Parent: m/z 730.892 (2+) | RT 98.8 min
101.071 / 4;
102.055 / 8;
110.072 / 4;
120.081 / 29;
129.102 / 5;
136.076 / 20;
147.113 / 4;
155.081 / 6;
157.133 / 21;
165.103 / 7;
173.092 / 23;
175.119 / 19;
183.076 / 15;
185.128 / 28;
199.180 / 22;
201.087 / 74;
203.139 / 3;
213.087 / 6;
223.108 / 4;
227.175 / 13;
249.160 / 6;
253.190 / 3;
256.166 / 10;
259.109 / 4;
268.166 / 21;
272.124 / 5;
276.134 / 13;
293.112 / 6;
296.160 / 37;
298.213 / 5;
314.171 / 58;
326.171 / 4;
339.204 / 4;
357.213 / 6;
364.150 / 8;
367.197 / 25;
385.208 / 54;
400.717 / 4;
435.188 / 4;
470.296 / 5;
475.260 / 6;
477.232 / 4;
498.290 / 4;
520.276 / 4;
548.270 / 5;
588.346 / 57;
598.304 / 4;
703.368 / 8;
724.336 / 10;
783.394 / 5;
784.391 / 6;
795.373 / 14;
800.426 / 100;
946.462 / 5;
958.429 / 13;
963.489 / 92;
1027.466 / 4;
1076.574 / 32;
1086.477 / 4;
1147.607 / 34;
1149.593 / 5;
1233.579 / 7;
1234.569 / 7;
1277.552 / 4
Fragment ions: 175.119 (y1 +R); 475.260 (y4 +SNV); 588.346 (y5 +L); 703.368 (y6 +D); 800.426 (y7 +P); 400.717 (y7^2); 963.489 (y8 +Y); 1076.574 (y9 +I); 1147.607 (y10 +A); 201.087 (b2 +EA); 314.171 (b3 +I); 385.208 (b4 +A); 498.290 (b5 +I); 783.394 (y7-NH3); 946.462 (y8-NH3); 183.076 (b2-H2O); 296.160 (b3-H2O); 367.197 (b4-H2O); 102.055 (a1); 173.092 (a2); 357.213 (a4); 470.296 (a5); 157.133 (internal AI-CO); 185.128 (internal AI); 213.087 (internal PD); 256.166 (internal AIA); 298.213 (internal IAI); 326.171 (internal PDL); 136.076 (Y immonium)
Hits:
- EAIAIYPDLSNVR: 99%
Bonds covered: 9 of 12
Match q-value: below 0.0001
Order not shown by the fragments: E1-A2, S10-V12

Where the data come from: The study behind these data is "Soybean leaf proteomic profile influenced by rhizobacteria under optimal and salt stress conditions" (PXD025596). Sample: Glycine max. Leaf protein extracted with a plant total protein kit after methanol/acetone washes, tryptic digestion, shotgun LC-MS/MS on Orbitrap, Mascot search against soybean RefSeq. Recorded for this sample: material: leaf; setting: growth chamber, vermiculite; time: 28 days after planting. Proteins were proteolysed with trypsin. Run on Q Exactive HF.